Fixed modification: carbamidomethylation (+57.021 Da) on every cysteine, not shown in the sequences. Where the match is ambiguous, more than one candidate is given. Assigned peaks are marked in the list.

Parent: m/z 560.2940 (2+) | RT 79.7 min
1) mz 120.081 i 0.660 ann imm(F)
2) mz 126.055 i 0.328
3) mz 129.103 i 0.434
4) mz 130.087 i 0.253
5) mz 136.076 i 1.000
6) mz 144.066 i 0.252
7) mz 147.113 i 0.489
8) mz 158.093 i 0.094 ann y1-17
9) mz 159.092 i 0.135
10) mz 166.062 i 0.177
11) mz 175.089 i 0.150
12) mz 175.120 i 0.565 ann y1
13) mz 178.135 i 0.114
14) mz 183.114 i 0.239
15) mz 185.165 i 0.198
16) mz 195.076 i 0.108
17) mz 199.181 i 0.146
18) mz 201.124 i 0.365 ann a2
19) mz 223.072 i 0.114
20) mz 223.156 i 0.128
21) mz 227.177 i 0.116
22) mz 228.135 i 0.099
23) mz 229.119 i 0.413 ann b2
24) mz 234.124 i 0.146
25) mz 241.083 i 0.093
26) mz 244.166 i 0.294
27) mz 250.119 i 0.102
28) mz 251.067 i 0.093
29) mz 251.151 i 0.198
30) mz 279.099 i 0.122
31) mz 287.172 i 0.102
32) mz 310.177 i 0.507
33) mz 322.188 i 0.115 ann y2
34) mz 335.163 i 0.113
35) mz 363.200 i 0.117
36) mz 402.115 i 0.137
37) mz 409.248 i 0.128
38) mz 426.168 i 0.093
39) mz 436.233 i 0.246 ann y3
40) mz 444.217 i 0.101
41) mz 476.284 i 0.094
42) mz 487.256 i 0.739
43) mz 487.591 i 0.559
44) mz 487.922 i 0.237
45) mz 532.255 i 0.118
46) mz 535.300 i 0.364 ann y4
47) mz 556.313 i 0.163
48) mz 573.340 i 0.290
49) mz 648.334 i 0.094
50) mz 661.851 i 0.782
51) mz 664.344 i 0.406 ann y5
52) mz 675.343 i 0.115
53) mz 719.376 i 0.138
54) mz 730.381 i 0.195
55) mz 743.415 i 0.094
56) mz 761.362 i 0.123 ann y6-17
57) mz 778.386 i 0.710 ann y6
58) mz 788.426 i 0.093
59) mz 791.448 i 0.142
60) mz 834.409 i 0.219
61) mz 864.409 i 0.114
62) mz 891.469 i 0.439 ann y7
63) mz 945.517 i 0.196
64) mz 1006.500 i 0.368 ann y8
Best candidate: LDLNEVNFR (high)
PTMs: none; Molecular formula: C49H78N14O16; Theoretical neutral mass: 1118.5720 Da; Precursor error: +1.3 ppm; Intensity explained: 30%; Backbone bonds with an ion: 8 of 8; Neutral mass: 1118.573 Da

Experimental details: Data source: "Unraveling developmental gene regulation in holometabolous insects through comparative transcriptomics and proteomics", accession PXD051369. Sample from Bombyx mori. Recorded for this sample: material: whole animal; time: pupa, day 3 post-pupation; stage: pupa. Digestion of the proteins employed trypsin. The instrument was Orbitrap Exploris 480, and the fragmentation method was HCD.